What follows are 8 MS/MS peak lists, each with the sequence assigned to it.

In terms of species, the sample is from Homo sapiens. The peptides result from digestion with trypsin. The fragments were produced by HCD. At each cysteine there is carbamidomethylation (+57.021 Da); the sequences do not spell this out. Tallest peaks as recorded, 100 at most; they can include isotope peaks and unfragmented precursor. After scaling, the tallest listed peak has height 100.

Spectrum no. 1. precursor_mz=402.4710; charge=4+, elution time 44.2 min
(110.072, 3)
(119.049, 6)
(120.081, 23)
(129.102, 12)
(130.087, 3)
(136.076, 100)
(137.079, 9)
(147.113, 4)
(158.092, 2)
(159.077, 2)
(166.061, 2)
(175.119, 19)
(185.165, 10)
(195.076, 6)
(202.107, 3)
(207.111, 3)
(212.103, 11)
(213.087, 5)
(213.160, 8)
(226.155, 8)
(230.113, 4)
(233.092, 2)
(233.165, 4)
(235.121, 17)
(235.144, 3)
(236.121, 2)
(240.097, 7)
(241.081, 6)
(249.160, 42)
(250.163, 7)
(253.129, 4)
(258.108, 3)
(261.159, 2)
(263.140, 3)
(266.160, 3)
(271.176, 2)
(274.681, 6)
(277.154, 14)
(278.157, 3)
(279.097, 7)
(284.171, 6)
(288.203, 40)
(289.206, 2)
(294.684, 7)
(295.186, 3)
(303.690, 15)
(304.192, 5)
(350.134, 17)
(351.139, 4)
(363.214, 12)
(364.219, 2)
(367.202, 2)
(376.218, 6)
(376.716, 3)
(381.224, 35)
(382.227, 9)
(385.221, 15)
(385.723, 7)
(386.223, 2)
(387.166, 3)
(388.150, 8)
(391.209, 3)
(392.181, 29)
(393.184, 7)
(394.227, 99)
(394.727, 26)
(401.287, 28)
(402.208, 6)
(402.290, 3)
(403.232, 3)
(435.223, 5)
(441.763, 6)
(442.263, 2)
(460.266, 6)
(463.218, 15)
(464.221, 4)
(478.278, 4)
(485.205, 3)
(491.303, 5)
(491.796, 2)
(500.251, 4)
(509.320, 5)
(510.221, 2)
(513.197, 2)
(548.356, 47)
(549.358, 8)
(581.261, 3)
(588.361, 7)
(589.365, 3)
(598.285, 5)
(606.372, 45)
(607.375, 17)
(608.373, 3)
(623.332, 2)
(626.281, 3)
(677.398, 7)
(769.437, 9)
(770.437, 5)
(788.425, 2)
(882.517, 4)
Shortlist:
  LYDAYVLYPKPHK 0.99
Precursor mass error: -0.4 ppm; Residues whose order the peaks leave open: L1-Y2
Interpreted peaks: {"110.072": "Imm-H", "129.102": "y1-18", "130.087": "y1-17", "136.076": "Imm-Y", "137.079": "Imm-Y isotope", "147.113": "y1", "185.165": "internal-VL-28", "213.160": "internal-VL", "226.155": "internal-PK", "235.121": "internal-PH", "235.144": "internal-YV-28", "249.160": "a2", "250.163": "a2 isotope", "263.140": "internal-YV", "266.160": "y2-18", "277.154": "b2", "278.157": "b2 isotope", "279.097": "internal-YD", "284.171": "y2", "303.690": "y5^2+", "304.192": "y5^2+ isotope", "350.134": "internal-YDA", "351.139": "internal-YDA isotope", "363.214": "y3-18", "364.219": "y3-18 isotope", "381.224": "y3", "382.227": "y3 isotope", "385.221": "y6^2+", "385.723": "y6^2+ isotope", "386.223": "y6^2+ 2nd isotope", "392.181": "b3", "393.184": "b3 isotope", "435.223": "a4", "441.763": "y7^2+", "442.263": "y7^2+ isotope", "460.266": "internal-PKPH", "463.218": "b4", "464.221": "b4 isotope", "509.320": "y4", "513.197": "internal-YDAY", "598.285": "a5", "606.372": "y5", "607.375": "y5 isotope", "608.373": "y5 2nd isotope", "626.281": "b5", "769.437": "y6", "770.437": "y6 isotope", "882.517": "y7"}

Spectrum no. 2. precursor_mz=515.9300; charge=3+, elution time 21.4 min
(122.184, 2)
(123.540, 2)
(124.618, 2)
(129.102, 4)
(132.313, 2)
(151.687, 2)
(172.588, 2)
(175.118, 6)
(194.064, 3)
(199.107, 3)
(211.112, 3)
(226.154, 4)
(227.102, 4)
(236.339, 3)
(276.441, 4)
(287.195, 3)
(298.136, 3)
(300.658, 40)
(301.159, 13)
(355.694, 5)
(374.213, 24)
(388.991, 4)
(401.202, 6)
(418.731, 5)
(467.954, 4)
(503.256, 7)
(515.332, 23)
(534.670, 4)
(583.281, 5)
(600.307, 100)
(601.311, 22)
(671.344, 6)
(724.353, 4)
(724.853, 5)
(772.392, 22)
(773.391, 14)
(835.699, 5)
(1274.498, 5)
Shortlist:
  VPKSSM[+15.9949]GATAPEAQR 0.90
Precursor mass error: +4.2 ppm; Residues whose order the peaks leave open: V1-A8, A13-Q14
Interpreted peaks: {"175.118": "y1", "199.107": "internal-PE-28", "226.154": "internal-PK", "227.102": "internal-PE", "298.136": "internal-APE", "300.658": "y5^2+", "301.159": "y5^2+ isotope", "374.213": "y3", "503.256": "y4", "583.281": "y5-17", "600.307": "y5", "601.311": "y5 isotope", "671.344": "y6", "772.392": "y7", "773.391": "y7 isotope"}

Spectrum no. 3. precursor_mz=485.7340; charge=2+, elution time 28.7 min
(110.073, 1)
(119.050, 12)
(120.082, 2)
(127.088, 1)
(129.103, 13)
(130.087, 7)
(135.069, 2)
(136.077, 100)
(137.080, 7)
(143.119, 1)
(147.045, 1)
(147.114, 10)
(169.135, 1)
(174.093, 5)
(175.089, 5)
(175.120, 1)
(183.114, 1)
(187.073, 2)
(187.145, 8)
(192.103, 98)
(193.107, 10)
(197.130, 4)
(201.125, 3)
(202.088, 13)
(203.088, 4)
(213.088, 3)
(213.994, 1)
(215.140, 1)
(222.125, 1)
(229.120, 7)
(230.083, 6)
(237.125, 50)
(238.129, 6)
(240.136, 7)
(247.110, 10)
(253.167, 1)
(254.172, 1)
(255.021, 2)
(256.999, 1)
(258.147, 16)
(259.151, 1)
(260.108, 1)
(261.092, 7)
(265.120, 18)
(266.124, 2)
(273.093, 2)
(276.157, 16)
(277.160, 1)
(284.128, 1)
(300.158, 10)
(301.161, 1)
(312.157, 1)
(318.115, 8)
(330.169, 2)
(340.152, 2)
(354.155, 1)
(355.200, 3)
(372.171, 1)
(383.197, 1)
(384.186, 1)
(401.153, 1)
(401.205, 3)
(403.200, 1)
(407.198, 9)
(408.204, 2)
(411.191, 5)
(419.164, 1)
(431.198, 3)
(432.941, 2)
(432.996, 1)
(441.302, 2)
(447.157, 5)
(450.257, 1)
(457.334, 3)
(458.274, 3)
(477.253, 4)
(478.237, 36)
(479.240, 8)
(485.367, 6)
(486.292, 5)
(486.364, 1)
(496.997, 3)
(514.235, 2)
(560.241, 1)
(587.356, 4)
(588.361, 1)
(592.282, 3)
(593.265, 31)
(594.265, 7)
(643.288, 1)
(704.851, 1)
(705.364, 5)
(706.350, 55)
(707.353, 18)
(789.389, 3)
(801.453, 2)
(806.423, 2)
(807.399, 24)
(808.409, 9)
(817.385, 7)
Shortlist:
  YTIDAMQ[+0.9840]K 0.99
Precursor mass error: +5.9 ppm; Residues whose order the peaks leave open: none
Interpreted peaks: {"129.103": "y1-18", "130.087": "y1-17", "136.077": "Imm-Y", "137.080": "Imm-Y isotope", "147.114": "y1", "187.073": "internal-DA", "187.145": "internal-TI-28", "197.130": "internal-TI-18", "201.125": "internal-ID-28", "203.088": "internal-AM", "215.140": "internal-TI", "229.120": "internal-ID", "237.125": "a2", "238.129": "a2 isotope", "247.110": "b2-18", "258.147": "y2-18", "259.151": "y2-18 isotope", "261.092": "internal-MQ[+0.9840]", "265.120": "b2", "266.124": "b2 isotope", "276.157": "y2", "277.160": "y2 isotope", "300.158": "internal-IDA", "301.161": "internal-IDA isotope", "312.157": "internal-TID-18", "318.115": "internal-DAM", "330.169": "internal-TID", "401.205": "internal-TIDA", "407.198": "y3", "408.204": "y3 isotope", "431.198": "internal-IDAM", "447.157": "internal-DAMQ[+0.9840]", "478.237": "y4", "479.240": "y4 isotope", "593.265": "y5", "594.265": "y5 isotope", "706.350": "y6", "707.353": "y6 isotope", "789.389": "y7-18", "807.399": "y7", "808.409": "y7 isotope"}

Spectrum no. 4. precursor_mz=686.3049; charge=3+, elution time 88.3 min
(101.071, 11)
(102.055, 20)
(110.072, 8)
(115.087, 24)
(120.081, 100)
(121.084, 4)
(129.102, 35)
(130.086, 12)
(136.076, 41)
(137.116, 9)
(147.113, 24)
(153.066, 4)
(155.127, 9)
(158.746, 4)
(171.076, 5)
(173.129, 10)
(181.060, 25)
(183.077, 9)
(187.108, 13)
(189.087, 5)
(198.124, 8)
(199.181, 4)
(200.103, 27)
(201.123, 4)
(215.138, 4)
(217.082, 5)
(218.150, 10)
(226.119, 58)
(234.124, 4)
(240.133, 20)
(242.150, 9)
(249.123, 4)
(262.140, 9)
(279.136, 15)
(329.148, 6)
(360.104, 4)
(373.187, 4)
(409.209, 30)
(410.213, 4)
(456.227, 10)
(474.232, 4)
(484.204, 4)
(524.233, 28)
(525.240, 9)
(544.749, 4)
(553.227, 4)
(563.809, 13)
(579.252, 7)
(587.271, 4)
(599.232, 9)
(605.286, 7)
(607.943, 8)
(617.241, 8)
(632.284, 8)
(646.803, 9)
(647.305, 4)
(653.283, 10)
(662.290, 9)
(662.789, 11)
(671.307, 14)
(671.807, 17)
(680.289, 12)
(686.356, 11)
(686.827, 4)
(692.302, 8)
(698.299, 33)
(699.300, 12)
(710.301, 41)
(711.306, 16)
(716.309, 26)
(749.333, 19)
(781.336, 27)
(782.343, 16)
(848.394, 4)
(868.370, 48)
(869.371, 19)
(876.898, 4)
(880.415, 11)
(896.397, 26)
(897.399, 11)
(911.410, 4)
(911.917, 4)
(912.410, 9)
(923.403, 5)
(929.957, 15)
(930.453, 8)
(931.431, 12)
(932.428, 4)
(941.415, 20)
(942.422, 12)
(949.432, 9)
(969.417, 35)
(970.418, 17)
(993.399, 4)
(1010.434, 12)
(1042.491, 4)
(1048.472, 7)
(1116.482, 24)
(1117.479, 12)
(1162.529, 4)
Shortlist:
  EKEDDVPQFTSAGEN[+0.9840]FDK 0.99
Precursor mass error: +1.0 ppm; Residues whose order the peaks leave open: E1-D5, P7-Q8
Interpreted peaks: {"101.071": "Imm-Q", "102.055": "a1", "120.081": "Imm-F", "121.084": "Imm-F isotope", "129.102": "y1-18", "130.086": "y1-17", "147.113": "y1", "171.076": "internal-TS-18", "189.087": "internal-TS", "198.124": "internal-PQ-28", "226.119": "internal-PQ", "240.133": "b2-18", "249.123": "internal-FT", "262.140": "y2", "360.104": "internal-EDD", "373.187": "internal-PQF", "409.209": "y3", "410.213": "y3 isotope", "474.232": "internal-PQFT", "484.204": "b4-18", "524.233": "y4", "525.240": "y4 isotope", "544.749": "b9^2+", "599.232": "b5-18", "617.241": "b5", "653.283": "y5", "662.290": "y12-18^2+", "662.789": "y12-17^2+", "671.307": "y12^2+", "671.807": "y12^2+ isotope", "698.299": "b6-18", "699.300": "b6-18 isotope", "710.301": "y6", "711.306": "y6 isotope", "716.309": "b6", "781.336": "y7", "782.343": "y7 isotope", "868.370": "y8", "869.371": "y8 isotope", "923.403": "b8-18", "941.415": "b8", "942.422": "b8 isotope", "969.417": "y9", "970.418": "y9 isotope", "1116.482": "y10", "1117.479": "y10 isotope"}

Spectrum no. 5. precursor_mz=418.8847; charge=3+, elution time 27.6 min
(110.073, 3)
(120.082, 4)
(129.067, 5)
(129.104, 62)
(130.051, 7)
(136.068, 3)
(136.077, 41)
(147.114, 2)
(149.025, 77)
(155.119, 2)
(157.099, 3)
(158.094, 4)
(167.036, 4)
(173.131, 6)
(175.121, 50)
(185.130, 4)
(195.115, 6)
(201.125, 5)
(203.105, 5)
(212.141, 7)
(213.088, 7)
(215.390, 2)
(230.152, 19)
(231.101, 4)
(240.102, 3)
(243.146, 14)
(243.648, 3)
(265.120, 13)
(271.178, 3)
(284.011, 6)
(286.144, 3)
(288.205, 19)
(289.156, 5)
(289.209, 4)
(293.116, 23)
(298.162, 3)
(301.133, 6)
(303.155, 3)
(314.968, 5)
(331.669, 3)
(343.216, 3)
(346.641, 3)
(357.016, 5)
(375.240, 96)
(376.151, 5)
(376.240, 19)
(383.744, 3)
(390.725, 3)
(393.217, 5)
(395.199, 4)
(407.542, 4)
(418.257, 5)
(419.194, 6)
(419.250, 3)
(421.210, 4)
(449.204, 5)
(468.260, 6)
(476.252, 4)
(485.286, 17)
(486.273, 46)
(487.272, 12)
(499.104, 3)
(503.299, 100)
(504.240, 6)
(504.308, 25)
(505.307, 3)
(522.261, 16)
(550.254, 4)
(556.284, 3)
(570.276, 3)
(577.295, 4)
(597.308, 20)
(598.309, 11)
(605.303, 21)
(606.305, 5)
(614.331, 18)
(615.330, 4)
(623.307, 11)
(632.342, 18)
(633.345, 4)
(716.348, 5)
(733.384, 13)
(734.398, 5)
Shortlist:
  TKYQ[+0.9840]TEQSLR 0.99
Precursor mass error: +5.6 ppm; Residues whose order the peaks leave open: none
Interpreted peaks: {"136.077": "Imm-Y", "158.094": "y1-17", "173.131": "internal-SL-28", "175.121": "y1", "201.125": "internal-SL", "203.105": "internal-Q[+0.9840]T-28", "212.141": "b2-18", "213.088": "internal-Q[+0.9840]T-18", "230.152": "b2", "231.101": "internal-Q[+0.9840]T", "243.146": "y4-18^2+", "243.648": "y4-18^2+ isotope", "265.120": "internal-YQ[+0.9840]-28", "271.178": "y2-17", "288.205": "y2", "289.209": "y2 isotope", "293.116": "internal-YQ[+0.9840]", "303.155": "b5-18^2+", "375.240": "y3", "376.240": "y3 isotope", "393.217": "b3", "421.210": "internal-KYQ[+0.9840]", "485.286": "y4-18", "486.273": "y4-17", "487.272": "y4-17 isotope", "503.299": "y4", "522.261": "b4", "577.295": "y9^2+", "605.303": "b5-18", "606.305": "b5-18 isotope", "614.331": "y5-18", "615.330": "y5-18 isotope", "623.307": "b5", "632.342": "y5", "633.345": "y5 isotope", "733.384": "y6"}

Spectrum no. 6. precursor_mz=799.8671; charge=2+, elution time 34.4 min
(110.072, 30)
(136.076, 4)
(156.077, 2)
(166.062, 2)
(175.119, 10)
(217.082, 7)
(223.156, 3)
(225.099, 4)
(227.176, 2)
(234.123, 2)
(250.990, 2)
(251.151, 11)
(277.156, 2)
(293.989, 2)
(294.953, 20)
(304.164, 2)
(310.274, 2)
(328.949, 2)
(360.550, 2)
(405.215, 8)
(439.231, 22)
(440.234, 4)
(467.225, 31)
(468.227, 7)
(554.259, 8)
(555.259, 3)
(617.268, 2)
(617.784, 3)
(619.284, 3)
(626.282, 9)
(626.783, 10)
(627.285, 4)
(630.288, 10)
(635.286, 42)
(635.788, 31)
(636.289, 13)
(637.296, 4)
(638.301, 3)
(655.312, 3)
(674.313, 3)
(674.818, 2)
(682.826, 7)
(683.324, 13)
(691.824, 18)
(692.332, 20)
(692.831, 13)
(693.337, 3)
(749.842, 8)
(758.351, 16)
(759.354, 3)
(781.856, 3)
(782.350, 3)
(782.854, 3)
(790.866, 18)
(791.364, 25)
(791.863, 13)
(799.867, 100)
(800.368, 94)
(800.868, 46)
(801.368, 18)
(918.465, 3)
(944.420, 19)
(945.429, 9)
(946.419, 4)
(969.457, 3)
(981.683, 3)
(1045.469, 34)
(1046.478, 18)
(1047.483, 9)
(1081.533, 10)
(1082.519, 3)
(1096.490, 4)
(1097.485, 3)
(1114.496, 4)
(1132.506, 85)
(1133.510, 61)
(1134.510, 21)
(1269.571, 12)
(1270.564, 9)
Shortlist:
  TDLHSTWQYYER 0.99
Precursor mass error: +2.2 ppm; Residues whose order the peaks leave open: T1-D2
Interpreted peaks: {"110.072": "Imm-H", "136.076": "Imm-Y", "175.119": "y1", "217.082": "b2", "223.156": "internal-LH-28", "225.099": "internal-HS", "251.151": "internal-LH", "304.164": "y2", "439.231": "a4", "440.234": "a4 isotope", "467.225": "b4", "468.227": "b4 isotope", "554.259": "b5", "555.259": "b5 isotope", "626.282": "y9-18^2+", "626.783": "y9-17^2+", "627.285": "y9-17^2+ isotope", "630.288": "y4", "635.286": "y9^2+", "635.788": "y9^2+ isotope", "636.289": "y9^2+ 2nd isotope", "655.312": "b6", "682.826": "y10-18^2+", "683.324": "y10-17^2+", "691.824": "y10^2+", "692.332": "y10^2+ isotope", "692.831": "y10^2+ 2nd isotope", "693.337": "y10^2+ 3rd isotope", "758.351": "y5", "759.354": "y5 isotope", "790.866": "p-18^2+", "791.364": "p-17^2+", "791.863": "p-17^2+ isotope", "799.867": "p^2+", "800.368": "p^2+ isotope", "800.868": "p^2+ 2nd isotope", "801.368": "p^2+ 3rd isotope", "944.420": "y6", "945.429": "y6 isotope", "969.457": "b8", "1045.469": "y7", "1046.478": "y7 isotope", "1047.483": "y7 2nd isotope", "1114.496": "b9-18", "1132.506": "b9", "1133.510": "b9 isotope", "1134.510": "b9 2nd isotope", "1269.571": "y9", "1270.564": "y9 isotope"}

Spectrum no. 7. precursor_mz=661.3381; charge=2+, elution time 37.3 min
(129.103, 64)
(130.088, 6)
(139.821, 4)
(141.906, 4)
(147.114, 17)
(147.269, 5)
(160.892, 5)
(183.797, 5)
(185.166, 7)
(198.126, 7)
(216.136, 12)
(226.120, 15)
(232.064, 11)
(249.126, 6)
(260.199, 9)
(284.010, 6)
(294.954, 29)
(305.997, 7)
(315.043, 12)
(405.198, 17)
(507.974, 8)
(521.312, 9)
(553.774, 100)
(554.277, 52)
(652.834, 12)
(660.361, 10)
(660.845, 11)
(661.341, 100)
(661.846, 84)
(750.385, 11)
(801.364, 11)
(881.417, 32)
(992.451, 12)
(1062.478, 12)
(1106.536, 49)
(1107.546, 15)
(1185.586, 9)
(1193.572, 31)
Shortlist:
  KSPQMNDFNIK 0.99
Precursor mass error: +9.1 ppm; Residues whose order the peaks leave open: P3-M5, N6-D7, F8-N9
Interpreted peaks: {"129.103": "y1-18", "130.088": "y1-17", "147.114": "y1", "198.126": "b2-18", "216.136": "b2", "226.120": "internal-PQ", "260.199": "y2", "521.312": "y4", "553.774": "y9^2+", "554.277": "y9^2+ isotope", "661.341": "p^2+", "661.846": "p^2+ isotope", "750.385": "y6", "801.364": "b7", "992.451": "y8-17", "1062.478": "b9", "1106.536": "y9", "1107.546": "y9 isotope", "1193.572": "y10"}

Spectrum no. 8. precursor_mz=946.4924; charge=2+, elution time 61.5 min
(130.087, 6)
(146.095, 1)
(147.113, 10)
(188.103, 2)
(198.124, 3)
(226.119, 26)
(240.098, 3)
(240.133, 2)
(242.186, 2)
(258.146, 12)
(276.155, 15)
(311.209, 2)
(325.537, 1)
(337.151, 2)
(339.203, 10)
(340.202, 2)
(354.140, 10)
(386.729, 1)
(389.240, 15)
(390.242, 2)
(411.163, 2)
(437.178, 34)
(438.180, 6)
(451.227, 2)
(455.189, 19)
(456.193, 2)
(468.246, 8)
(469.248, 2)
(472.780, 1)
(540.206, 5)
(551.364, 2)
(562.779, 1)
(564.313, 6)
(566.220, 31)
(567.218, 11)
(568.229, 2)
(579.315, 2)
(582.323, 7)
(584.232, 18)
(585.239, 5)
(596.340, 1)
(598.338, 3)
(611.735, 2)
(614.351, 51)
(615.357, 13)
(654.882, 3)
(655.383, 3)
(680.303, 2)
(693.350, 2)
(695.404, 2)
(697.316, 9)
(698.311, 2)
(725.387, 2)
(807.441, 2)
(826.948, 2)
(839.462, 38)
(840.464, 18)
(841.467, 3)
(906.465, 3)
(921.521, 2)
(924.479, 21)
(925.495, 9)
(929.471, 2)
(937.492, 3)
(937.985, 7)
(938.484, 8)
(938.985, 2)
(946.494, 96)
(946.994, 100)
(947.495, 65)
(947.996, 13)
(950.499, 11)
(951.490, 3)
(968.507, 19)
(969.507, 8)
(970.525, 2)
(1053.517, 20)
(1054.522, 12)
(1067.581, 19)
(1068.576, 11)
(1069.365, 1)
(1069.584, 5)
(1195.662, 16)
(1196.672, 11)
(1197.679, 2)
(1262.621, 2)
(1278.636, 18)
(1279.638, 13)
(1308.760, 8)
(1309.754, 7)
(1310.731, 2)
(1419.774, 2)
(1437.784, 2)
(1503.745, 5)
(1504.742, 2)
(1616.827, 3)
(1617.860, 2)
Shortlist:
  [-17.0265]-QQNTELKVEPQPQIEK 0.99
Precursor mass error: +0.8 ppm; Residues whose order the peaks leave open: Q1-Q2, P10-Q11, P12-Q13
Interpreted peaks: {"130.087": "y1-17", "147.113": "y1", "198.124": "internal-PQ-28", "226.119": "internal-PQ", "240.098": "b2", "242.186": "internal-LK", "258.146": "y2-18", "276.155": "y2", "339.203": "internal-PQI", "354.140": "b3", "389.240": "y3", "390.242": "y3 isotope", "437.178": "b4-18", "438.180": "b4-18 isotope", "451.227": "internal-PQPQ", "455.189": "b4", "456.193": "b4 isotope", "468.246": "internal-PQIE", "469.248": "internal-PQIE isotope", "564.313": "internal-PQPQI", "566.220": "b5-18", "584.232": "b5", "585.239": "b5 isotope", "596.340": "y5-18", "598.338": "y10^2+", "614.351": "y5", "615.357": "y5 isotope", "654.882": "y11^2+", "655.383": "y11^2+ isotope", "697.316": "b6", "725.387": "y6-17", "826.948": "y14^2+", "839.462": "y7", "840.464": "y7 isotope", "841.467": "y7 2nd isotope", "906.465": "b8-18", "924.479": "b8", "937.492": "p-18^2+", "937.985": "p-17^2+", "938.484": "p-17^2+ isotope", "938.985": "p-17^2+ 2nd isotope", "946.494": "p^2+", "946.994": "p^2+ isotope", "947.495": "p^2+ 2nd isotope", "947.996": "p^2+ 3rd isotope", "950.499": "y8-18", "968.507": "y8", "969.507": "y8 isotope", "1053.517": "b9", "1054.522": "b9 isotope", "1067.581": "y9", "1068.576": "y9 isotope", "1069.584": "y9 2nd isotope", "1195.662": "y10", "1196.672": "y10 isotope", "1197.679": "y10 2nd isotope", "1278.636": "b11", "1279.638": "b11 isotope", "1308.760": "y11", "1309.754": "y11 isotope", "1419.774": "y12-18", "1437.784": "y12", "1503.745": "b13", "1504.742": "b13 isotope", "1616.827": "b14"}